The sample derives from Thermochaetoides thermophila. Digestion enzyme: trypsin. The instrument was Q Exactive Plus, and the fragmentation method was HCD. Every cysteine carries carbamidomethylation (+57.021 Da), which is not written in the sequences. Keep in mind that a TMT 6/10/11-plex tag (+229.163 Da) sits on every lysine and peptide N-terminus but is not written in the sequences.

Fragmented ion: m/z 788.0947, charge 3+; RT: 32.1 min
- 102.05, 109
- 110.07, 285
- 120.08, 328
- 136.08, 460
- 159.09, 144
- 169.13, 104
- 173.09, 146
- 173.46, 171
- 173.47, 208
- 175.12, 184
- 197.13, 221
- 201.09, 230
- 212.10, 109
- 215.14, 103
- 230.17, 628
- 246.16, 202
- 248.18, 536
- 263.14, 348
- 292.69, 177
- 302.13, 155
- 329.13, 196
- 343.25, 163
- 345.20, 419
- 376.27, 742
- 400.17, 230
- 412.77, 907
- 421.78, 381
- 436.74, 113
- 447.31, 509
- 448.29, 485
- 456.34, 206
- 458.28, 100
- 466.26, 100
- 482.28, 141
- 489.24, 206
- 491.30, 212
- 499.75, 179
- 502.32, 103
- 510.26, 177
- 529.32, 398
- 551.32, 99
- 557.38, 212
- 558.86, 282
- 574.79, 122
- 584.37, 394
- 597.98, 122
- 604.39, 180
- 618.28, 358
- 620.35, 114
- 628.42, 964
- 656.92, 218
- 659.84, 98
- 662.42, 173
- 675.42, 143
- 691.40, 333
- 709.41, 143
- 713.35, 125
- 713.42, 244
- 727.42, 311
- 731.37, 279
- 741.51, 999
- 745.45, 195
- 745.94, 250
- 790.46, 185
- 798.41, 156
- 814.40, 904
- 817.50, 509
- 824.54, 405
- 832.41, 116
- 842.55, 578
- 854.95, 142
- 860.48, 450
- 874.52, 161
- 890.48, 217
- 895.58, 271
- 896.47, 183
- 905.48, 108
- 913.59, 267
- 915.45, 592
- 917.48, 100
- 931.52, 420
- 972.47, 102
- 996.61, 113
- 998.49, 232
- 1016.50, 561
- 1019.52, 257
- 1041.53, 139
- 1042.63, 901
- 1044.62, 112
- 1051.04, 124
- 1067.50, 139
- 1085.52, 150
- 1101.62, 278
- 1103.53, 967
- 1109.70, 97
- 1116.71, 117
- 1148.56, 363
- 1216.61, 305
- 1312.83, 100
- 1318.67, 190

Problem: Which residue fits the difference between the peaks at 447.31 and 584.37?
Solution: gap=137.06; residue=histidine (H); residue mass=137.06

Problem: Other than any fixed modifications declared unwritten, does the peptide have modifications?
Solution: Yes. Modification list: deamidation on N1.

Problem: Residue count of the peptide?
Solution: It has 17 residues.

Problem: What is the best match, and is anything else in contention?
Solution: N(+0.98)LAPTYEELGLAFEHAK, probability 0.99

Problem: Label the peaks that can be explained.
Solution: 102.05 imm(E) | 110.07 imm(H) | 120.08 imm(F) | 136.08 imm(Y) | 230.17 whole tag | 292.69 y3++ | 345.20 b1+ | 376.27 y1+ | 447.31 y2+ | 458.28 b2+ | 466.26 y6++ | 529.32 b3+ | 551.32 y8++ | 584.37 y3+ | 709.41 b5-H2O+ | 713.42 y4+ | 727.42 b5+ | 860.48 y5+ | 890.48 b6+ | 917.48 y14++ | 931.52 y6+ | 1019.52 b7+ | 1101.62 y8+ | 1148.56 b8+ | 1318.67 b10+

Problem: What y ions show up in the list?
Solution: y1, y2, y3, y4, y5, y6, y8 and y14.

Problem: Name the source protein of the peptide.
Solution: protein disulfide-isomerase (CTHT_0065740, G0SGB6, Chaetomium thermophilum), residues 55 to 71.

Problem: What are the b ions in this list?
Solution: b1, b2, b3, b5, b6, b7, b8 and b10.